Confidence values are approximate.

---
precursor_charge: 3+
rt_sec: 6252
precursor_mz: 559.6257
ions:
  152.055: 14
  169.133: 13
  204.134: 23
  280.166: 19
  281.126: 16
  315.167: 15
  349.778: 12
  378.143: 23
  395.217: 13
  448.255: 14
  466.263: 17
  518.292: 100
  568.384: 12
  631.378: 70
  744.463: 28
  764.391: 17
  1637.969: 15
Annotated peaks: 518.292 [y5], 631.378 [y6], 744.463 [y7], 378.143 [b3], 204.134 [y2], 280.166 [b3-H3PO4], 466.263 [b5-H3PO4], 764.391 [b9-H3PO4], 315.167 [ISN internal]
Peptide call: S[+79.9663]PISVPGGSALISNLGK, probability 85%
Modified residues: phosphorylation on S1
Theoretical neutral mass: 1675.8546 Da
Precursor error: +0.4 ppm
Matched intensity: 74%
Backbone bonds with an ion: 5 of 16
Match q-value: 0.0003
Protein match: Host cell factor 1 (HCFC1, P51610)
Location: 666-682
Organism: Homo sapiens
Order not fixed by the main ion series: S1-I3, S4-A10, S13-L15, G16-K17

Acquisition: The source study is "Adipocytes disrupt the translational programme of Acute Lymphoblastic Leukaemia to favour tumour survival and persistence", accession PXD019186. Sample origin: Homo sapiens. The sample: strain: Nalm-6; material: leukaemia cells isolated from co-culture; health: acute lymphoblastic leukaemia; medium: RPMI 1640 with 10% FBS; extract: phosphopeptides (TiO2 enrichment). Proteolytic enzyme: trypsin. The peptide ions were fragmented by HCD; the mass spectrometer was Q Exactive.